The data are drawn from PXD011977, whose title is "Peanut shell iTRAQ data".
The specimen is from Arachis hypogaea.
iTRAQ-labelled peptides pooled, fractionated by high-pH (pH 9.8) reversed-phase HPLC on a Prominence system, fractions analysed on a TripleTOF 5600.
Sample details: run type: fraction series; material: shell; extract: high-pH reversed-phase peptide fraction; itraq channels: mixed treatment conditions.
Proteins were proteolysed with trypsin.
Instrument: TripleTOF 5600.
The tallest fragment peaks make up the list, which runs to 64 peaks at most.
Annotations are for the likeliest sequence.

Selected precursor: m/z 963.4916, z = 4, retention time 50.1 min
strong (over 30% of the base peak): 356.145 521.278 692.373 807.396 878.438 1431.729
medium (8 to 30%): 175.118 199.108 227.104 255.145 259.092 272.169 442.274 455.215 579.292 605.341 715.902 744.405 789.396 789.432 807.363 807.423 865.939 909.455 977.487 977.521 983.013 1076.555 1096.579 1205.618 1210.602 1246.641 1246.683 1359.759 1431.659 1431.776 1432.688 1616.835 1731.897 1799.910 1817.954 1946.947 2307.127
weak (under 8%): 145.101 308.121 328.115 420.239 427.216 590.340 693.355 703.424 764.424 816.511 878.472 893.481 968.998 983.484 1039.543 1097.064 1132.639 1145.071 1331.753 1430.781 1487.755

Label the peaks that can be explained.
  692.373 y6
  1431.729 y13
  807.396 y7
  521.278 b2
  356.145 int(PEE)
  878.438 y8
  227.104 int(PE)
  255.145 y2-17
  1616.835 b13
  1359.759 b10
  1799.910 b15-18
  1246.683 b9
  977.521 y9
  272.169 y2
  2307.127 b19
  455.215 int(PEEV)
  259.092 int(EE)
  715.902 b11^2
  865.939 b14^2
  1431.776 b11+i
  789.396 y7-18
  1817.954 b15
  442.274 y4
  175.118 y1
  605.341 y5
  909.455 b15^2
  199.108 int(PE-28)
  1076.555 y10
  744.405 b12^2
  983.013 b16^2
  1205.618 y11
  1210.602 b20^2
  1430.781 b11
  1132.639 b8
  1145.071 b19-18^2
  1097.064 b18^2
  764.424 b4
  1331.753 a10
  1039.543 b17^2

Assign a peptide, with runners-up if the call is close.
[+304.2054]-TDSRPSIANLAGENSFIDNLPEEVVAN[+0.9840]SYGLPR [high, 98%]

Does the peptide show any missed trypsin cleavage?
None present.

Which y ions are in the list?
y1, y2, y4, y5, y6, y7, y8, y9, y10, y11 and y13.

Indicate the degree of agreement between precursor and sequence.
Error in ppm: +1.2 (calculated m/z 963.4905).

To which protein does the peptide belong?
Cupin type-1 domain-containing protein (Ahy_B06g081740, A0A444YLX0), residues 512 to 544; number of other genes with the same peptide: 5.